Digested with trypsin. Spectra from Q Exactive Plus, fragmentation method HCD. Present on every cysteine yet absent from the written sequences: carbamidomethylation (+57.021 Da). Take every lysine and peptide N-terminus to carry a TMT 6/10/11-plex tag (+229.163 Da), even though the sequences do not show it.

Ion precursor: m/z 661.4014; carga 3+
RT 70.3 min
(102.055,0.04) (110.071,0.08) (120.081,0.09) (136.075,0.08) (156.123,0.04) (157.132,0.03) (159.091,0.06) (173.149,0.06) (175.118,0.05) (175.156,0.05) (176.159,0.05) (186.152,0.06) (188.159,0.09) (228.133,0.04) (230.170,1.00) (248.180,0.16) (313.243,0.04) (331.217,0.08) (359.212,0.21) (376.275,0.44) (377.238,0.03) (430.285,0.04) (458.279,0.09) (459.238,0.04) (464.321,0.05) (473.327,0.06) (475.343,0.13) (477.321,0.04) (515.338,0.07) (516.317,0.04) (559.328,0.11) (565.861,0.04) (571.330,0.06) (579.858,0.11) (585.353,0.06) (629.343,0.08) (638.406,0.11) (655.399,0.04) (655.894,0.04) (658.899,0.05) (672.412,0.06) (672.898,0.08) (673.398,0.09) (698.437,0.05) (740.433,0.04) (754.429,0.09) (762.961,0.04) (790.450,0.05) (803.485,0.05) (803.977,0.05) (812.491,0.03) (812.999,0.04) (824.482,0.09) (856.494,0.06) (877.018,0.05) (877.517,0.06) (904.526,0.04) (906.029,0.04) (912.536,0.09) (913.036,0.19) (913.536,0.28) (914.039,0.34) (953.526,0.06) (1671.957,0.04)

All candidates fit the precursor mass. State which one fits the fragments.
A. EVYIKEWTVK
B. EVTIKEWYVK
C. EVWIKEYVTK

Selected: B, EVTIKEWYVK.

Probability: 0.99
Fragment assignments:
- 102.055: E immonium
- 136.075: Y immonium
- 159.091: W immonium
- 230.170: cleaved tag
- 331.217: a1
- 359.212: b1
- 376.275: y1
- 430.285: a2
- 458.279: b2
- 475.343: y2
- 515.338: b5^2
- 559.328: b3
- 579.858: b6^2
- 638.406: y3
- 655.399: p-18^3
- 655.894: y6^2
- 672.412: b4
- 672.898: b7^2
- 673.398: b7^2+i
- 754.429: b8^2
- 762.961: y8^2
- 803.485: y9-18^2
- 812.491: y9^2
- 812.999: y9^2+i
- 824.482: y4
- 953.526: y5